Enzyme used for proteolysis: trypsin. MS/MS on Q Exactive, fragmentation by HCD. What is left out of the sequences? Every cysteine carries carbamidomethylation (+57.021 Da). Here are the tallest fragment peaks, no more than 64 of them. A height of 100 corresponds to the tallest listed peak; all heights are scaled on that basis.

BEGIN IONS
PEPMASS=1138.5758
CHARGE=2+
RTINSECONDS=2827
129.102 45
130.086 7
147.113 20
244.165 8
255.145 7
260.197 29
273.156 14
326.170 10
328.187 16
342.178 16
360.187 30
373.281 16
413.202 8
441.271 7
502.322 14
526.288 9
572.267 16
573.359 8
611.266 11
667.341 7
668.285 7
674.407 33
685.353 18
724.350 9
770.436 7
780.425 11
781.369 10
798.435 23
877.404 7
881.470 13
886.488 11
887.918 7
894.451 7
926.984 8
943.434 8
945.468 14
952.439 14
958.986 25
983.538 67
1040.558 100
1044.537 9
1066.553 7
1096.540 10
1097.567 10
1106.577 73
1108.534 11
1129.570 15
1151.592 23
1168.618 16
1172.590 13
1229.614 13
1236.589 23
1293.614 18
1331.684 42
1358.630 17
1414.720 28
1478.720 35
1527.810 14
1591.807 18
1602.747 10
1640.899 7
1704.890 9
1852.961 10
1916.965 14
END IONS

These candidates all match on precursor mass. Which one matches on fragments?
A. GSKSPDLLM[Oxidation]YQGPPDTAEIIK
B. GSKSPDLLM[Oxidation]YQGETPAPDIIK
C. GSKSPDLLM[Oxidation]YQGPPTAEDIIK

Answer: A
Ion matches (b and y): 29 for A, 23 for B and 24 for C.

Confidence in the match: confident
Annotation: {"y1": 147.113, "y2": 260.197, "y3": 373.281, "y4": 502.322, "y5": 573.359, "y6": 674.407, "y8": 886.488, "y9": 983.538, "y10": 1040.558, "y11": 1168.618, "y12": 1331.684, "y13": 1478.720, "y14": 1591.807, "y15": 1704.890, "y17": 1916.965, "y17++": 958.986, "y19++": 1066.553, "b3": 273.156, "b4": 360.187, "b6": 572.267, "b7": 685.353, "b8": 798.435, "b9": 945.468, "b10": 1108.534, "b11": 1236.589, "b12": 1293.614, "b15": 1602.747, "b17++": 887.918, "b18++": 952.439, "y1-H2O": 129.102, "y1-NH3": 130.086, "y11-NH3": 1151.592, "y13-CH4SO": 1414.720, "y14-CH4SO": 1527.810, "y17-CH4SO": 1852.961, "y17-CH4SO++": 926.984, "b3-H2O": 255.145, "b4-H2O": 342.178, "b7-H2O": 667.341, "b8-H2O": 780.425, "b9-CH4SO": 881.470, "b10-CH4SO": 1044.537, "b11-CH4SO": 1172.590, "b12-CH4SO": 1229.614, "b18-H2O++": 943.434, "a8": 770.436, "precursor-CH4SO++": 1106.577, "precursor-H2O++": 1129.570, "int(PDL)": 326.170, "int(SPDL)": 413.202, "int(PPDTAE)": 611.266}